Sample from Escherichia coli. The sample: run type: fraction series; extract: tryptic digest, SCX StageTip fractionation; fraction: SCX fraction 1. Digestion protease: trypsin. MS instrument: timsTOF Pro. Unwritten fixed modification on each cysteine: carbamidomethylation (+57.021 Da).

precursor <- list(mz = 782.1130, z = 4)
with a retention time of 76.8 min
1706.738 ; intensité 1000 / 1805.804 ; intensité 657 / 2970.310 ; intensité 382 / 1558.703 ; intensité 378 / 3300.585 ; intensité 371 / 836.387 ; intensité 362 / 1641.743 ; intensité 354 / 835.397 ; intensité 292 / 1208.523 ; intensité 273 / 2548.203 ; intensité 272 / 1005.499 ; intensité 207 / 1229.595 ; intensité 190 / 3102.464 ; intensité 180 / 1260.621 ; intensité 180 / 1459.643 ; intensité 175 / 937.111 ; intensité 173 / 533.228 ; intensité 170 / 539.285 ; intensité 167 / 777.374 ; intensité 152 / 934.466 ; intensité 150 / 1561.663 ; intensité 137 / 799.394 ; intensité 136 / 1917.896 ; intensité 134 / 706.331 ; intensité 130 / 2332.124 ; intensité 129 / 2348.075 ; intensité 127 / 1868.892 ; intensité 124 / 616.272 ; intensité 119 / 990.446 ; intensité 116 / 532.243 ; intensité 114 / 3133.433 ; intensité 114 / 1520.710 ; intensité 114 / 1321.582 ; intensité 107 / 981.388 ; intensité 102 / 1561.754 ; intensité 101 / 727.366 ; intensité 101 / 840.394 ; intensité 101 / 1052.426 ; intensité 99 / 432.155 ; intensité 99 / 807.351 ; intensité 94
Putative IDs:
* GVCDLADKYDALVM(+15.99)VDDSHAVGFVGENGR [fairly high]
Molecular formula: C132H205N37O47S2
Calculated mass: 3124.4230 Da
Backbone bonds with an ion: 13 of 28
Taxon: Escherichia coli
Observed mass: 3124.423 Da
Residues whose order the peaks leave open: G1-V2, L5-A6, D7-A11, V13-M14, S18-H19, G22-V24, G25-R29
Annotation: 432.155 -> b(4) | 532.243 -> y(5) | 616.272 -> b(6) | 835.397 -> y(8) | 934.466 -> y(9) | 937.111 -> y(26)+++ | 990.446 -> y(27)+++ | 1005.499 -> y(10) | 1208.523 -> b(11) | 1229.595 -> y(12) | 1321.582 -> b(12) | 1459.643 -> y(14) | 1558.703 -> y(15) | 1641.743 -> y(16)-CH4SO | 1917.896 -> y(18)